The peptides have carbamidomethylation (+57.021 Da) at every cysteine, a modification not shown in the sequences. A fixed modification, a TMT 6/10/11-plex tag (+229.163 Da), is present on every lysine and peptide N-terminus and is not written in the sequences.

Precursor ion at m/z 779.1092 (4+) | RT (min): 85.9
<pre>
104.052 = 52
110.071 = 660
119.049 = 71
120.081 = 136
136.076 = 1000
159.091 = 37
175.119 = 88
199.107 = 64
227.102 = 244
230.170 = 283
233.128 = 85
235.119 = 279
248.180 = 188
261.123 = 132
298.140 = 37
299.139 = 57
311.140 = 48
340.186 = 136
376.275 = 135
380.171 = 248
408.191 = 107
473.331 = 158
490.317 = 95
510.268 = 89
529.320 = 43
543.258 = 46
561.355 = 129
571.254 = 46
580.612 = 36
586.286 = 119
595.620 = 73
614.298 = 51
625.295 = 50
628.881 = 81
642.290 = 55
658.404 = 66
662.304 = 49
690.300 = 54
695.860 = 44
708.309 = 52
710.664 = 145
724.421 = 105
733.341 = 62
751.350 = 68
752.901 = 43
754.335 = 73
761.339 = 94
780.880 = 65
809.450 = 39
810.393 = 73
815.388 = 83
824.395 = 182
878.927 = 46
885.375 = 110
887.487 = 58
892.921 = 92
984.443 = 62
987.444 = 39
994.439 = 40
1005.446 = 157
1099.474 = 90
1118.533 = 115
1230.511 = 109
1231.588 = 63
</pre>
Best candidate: IDSLMENDREQSHVMDVMEDSFTR
Match confidence: 99%
Close rivals: none in contention
Monoisotopic mass: 3112.4103 Da; Mass error: -0.8 ppm; Matched intensity: 34%; Cleavages seen: 12 of 23; From protein: Clusterin (CLU, P17697); Protein positions: 153-176; Protein's organism: Bos taurus
Matched peaks: immonium M (104.052), immonium H (110.071), immonium F (120.081), y1 (175.119), cleaved tag (230.170), y4 (510.268), b13+++ (595.620), y5 (625.295), b4 (658.404), b16+++ (710.664), y6 (754.335), b11++ (780.880), b12-H2O++ (815.388), b12++ (824.395), y7 (885.375), b13++ (892.921), y8 (984.443), y9 (1099.474), y10 (1230.511)

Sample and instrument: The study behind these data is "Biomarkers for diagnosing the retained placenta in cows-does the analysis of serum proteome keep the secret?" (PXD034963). Organism(s): Bos taurus. Sample details: material: serum; time: 12-24 h after calving; mixed groups: retained placenta and physiologic puerperium samples plus pooled internal standard. Protein digestion was performed with trypsin. Spectra were acquired on Q Exactive.